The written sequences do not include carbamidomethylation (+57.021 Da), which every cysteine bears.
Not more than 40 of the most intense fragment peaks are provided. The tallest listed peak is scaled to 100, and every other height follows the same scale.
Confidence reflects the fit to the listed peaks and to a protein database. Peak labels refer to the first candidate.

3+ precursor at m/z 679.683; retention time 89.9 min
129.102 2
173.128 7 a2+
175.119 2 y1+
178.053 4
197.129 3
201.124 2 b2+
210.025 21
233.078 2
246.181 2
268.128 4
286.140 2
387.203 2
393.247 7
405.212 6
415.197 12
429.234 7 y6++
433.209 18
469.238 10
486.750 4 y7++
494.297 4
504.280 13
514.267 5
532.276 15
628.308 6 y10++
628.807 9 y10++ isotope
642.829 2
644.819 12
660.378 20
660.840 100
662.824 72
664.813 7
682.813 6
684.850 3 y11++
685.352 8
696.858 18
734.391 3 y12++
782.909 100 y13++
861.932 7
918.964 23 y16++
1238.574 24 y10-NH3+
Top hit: TVNGTPVLPADDLRYYSR
Match confidence: 0.99
Mods: none; Theoretical neutral mass: 2036.0327 Da; Backbone bonds with an ion: 8 of 17; Protein: Uncharacterized protein (CHLRE_16g685400v5, A8ISA5); Species: Chlamydomonas reinhardtii; Neutral mass: 2036.027 Da

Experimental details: The sample was taken from Chlamydomonas reinhardtii. Recorded for this sample: material: isolated lipid droplets; treatment: nitrogen starvation; genotype: abhd1-1 knockout. Peptides were generated by digestion with trypsin. What were the spectra measured on? Q Exactive HF.